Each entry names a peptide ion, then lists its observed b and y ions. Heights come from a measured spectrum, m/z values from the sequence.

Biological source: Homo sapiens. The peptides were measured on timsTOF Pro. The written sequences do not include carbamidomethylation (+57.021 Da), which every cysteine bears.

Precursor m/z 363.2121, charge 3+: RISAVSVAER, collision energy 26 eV
(357.224,764) [b3]
(375.199,597) [y3]
(428.262,1000) [b4]
(474.267,875) [y4]
(561.299,319) [y5]
(614.362,847) [b6]

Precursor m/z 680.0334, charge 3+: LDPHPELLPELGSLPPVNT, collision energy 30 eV
(430.230,622) [y4]
(506.777,500) [b9²⁺]
(527.282,914) [y5]
(571.298,593) [b10²⁺]
(640.366,264) [y6]
(689.325,529) [b6]
(699.867,1000) [b13²⁺]
(756.409,514) [b14²⁺]
(802.409,657) [b7]
(897.504,386) [y9]
(915.493,543) [b8]
(1026.547,486) [y10]
(1123.599,536) [y11]
(1141.589,421) [b10]

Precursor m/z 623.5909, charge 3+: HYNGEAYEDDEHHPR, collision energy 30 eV
(272.172,746) [y2]
(301.122,604) [b5²⁺]
(338.170,702) [y5²⁺]
(409.231,851) [y3]
(546.290,537) [y4]
(599.250,948) [y9²⁺]
(601.237,231) [b5]
(634.768,545) [y10²⁺]
(672.274,597) [b6]
(675.332,1000) [y5]
(699.289,403) [y11²⁺]
(784.822,560) [y13²⁺]
(790.359,381) [y6]
(799.301,67) [b13²⁺]
(835.337,500) [b7]
(866.353,463) [y14²⁺]
(905.386,746) [y7]
(1197.492,291) [y9]
(1268.529,620) [y10]

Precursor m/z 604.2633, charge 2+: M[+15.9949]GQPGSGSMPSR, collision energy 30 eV
(333.123,581) [b3]
(359.204,609) [y3]
(430.175,503) [b4]
(490.244,531) [y4]
(574.229,302) [b6]
(577.276,380) [y5]
(631.250,413) [b7]
(634.298,559) [y6]
(718.282,56) [b8]
(721.330,570) [y7]
(778.351,475) [y8]
(849.323,279) [b9]
(875.404,1000) [y9]
(1003.463,346) [y10]
(1060.484,117) [y11]

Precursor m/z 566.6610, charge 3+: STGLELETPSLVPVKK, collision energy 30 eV
(275.208,184) [y2]
(359.193,345) [b4]
(374.276,19) [y3]
(434.287,148) [y8²⁺]
(471.329,1000) [y4]
(484.811,165) [y9²⁺]
(488.235,205) [b5]
(549.332,133) [y10²⁺]
(570.397,317) [y5]
(601.319,220) [b6]
(605.874,203) [y11²⁺]
(670.395,135) [y12²⁺]
(683.481,207) [y6]
(726.937,167) [y13²⁺]
(730.362,112) [b7]
(755.448,135) [y14²⁺]
(770.513,80) [y7]
(831.409,120) [b8]
(867.566,858) [y8]
(928.462,205) [b9]
(968.614,146) [y9]
(1097.656,59) [y10]
(1128.578,95) [b11]
(1210.741,85) [y11]
(1339.783,150) [y12]

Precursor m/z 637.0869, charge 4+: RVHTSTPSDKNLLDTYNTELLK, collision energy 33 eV
(341.685,1000) [b6²⁺]
(373.281,504) [y3]
(393.236,714) [b3]
(494.283,353) [b4]
(555.289,328) [b10²⁺]
(581.315,571) [b5]
(603.371,361) [y5]
(612.310,958) [b11²⁺]
(682.363,538) [b6]
(717.414,471) [y6]
(833.431,630) [b15²⁺]
(880.477,302) [y7]
(883.962,773) [y15²⁺]
(932.489,395) [y16²⁺]
(981.475,454) [b9]
(981.525,193) [y8]
(983.012,462) [y17²⁺]
(1096.552,630) [y9]
(1223.613,260) [b11]

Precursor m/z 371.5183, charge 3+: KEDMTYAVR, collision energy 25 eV
(258.145,216) [b2]
(274.187,237) [y2]
(345.224,785) [y3]
(373.172,365) [b3]
(420.184,231) [b7²⁺]
(428.205,446) [y7²⁺]
(504.212,183) [b4]
(508.288,1000) [y4]
(605.260,144) [b5]
(609.336,222) [y5]
(768.323,156) [b6]

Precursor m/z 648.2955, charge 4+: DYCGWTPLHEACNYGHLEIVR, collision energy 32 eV
(279.098,586) [b2]
(412.243,748) [y7²⁺]
(496.150,646) [b4]
(516.314,556) [y4]
(629.398,737) [y5]
(630.811,1000) [y10²⁺]
(666.330,808) [y11²⁺]
(682.229,444) [b5]
(730.851,354) [y12²⁺]
(799.381,858) [y13²⁺]
(823.478,252) [y7]
(904.449,596) [y15²⁺]
(954.973,727) [y16²⁺]
(986.542,576) [y8]
(1100.585,565) [y9]

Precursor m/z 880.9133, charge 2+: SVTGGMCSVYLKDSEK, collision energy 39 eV
(363.187,1000) [y3]
(402.198,447) [b5]
(478.214,645) [y4]
(533.239,408) [b6]
(606.309,645) [y5]
(719.393,835) [y6]
(882.457,447) [y7]
(1042.433,290) [b10]
(1068.557,553) [y9]
(1574.719,191) [y14]

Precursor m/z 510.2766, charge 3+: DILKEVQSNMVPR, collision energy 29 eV
(272.172,569) [y2]
(342.202,882) [b3]
(371.240,784) [y3]
(470.297,598) [b4]
(502.281,726) [y4]
(579.795,794) [b10²⁺]
(594.314,618) [y10²⁺]
(599.340,873) [b5]
(616.324,853) [y5]
(650.856,1000) [y11²⁺]
(698.408,647) [b6]
(703.356,569) [y6]
(826.467,216) [b7]
(831.414,676) [y7]
(930.483,422) [y8]
(1027.542,402) [b9]

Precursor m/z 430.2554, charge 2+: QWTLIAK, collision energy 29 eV
(315.145,382) [b2]
(331.234,1000) [y3]
(416.193,479) [b3]
(444.318,562) [y4]
(545.366,444) [y5]
(713.398,174) [b6]
(731.445,410) [y6]

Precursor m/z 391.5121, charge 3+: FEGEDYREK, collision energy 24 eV
(277.118,899) [b2]
(355.677,151) [y5²⁺]
(448.709,916) [y7²⁺]
(513.230,739) [y8²⁺]
(595.320,681) [y4]
(710.347,1000) [y5]
(741.273,386) [b6]
(839.389,546) [y6]
(896.411,496) [y7]

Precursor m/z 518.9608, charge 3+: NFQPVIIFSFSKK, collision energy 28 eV
(275.208,485) [y2]
(362.240,743) [y3]
(372.208,881) [y6²⁺]
(487.230,1000) [b4]
(583.353,1000) [y10²⁺]
(596.340,614) [y5]
(743.409,842) [y6]
(856.493,802) [y7]
(969.577,871) [y8]